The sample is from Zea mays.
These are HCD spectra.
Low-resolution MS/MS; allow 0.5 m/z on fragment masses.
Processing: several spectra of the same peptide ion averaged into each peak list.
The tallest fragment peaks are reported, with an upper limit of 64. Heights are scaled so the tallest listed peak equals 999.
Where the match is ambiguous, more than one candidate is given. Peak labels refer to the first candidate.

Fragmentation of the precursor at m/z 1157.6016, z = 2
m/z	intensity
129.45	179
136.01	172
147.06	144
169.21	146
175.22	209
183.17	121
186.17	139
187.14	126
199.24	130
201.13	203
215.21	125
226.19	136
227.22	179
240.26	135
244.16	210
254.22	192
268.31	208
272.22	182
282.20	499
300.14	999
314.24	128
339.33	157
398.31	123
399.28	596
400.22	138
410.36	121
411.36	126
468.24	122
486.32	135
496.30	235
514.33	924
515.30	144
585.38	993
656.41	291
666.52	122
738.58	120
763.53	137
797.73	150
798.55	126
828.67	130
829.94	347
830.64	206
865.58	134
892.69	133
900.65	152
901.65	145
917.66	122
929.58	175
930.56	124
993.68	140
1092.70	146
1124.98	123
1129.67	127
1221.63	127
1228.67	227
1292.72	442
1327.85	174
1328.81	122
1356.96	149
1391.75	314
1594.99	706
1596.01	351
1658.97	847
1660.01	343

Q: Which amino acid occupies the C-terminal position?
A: That is lysine (K).

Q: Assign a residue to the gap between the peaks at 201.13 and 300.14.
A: That is a gap of 99.01, so it matches valine (V) (residue mass 99.07).

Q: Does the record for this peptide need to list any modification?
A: Yes, it is modified: acetylation on the N-terminus and oxidation on M18.

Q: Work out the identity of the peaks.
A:
m/z 147.06: y1 +K
m/z 763.53: y7
m/z 993.68: y9 +TE
m/z 1092.70: y10 +V
m/z 1221.63: y11 +E
m/z 1292.72: y12 +A
m/z 1391.75: y13 +V
m/z 1658.97: y16 +PAV
m/z 829.94: y16++
m/z 865.58: y17++ +A
m/z 201.13: b2 +(+42.01)-GT
m/z 300.14: b3 +V
m/z 399.28: b4 +V
m/z 514.33: b5 +D
m/z 585.38: b6 +A
m/z 656.41: b7 +A
m/z 314.24: y3-H2O
m/z 183.17: b2-H2O
m/z 282.20: b3-H2O
m/z 496.30: b5-H2O
m/z 272.22: a3
m/z 486.32: a5
m/z 400.22: b4 13C
m/z 515.30: b5 13C
m/z 1660.01: y16 13C

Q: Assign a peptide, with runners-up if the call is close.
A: (+42.01)-GTVVDAAPAVVAEVTENM(+15.99)LGGKK
Est. probability: 99%

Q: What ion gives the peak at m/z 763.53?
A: You are looking at y7 at m/z 763.53, which corresponds to the last 7 residues (NMLGGKK), charge 1+.

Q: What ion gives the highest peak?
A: For m/z 300.14, the assignment is b3: the first 3 residues (GTV), charge 1+.

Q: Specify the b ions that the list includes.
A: b2, b3, b4, b5, b6 and b7.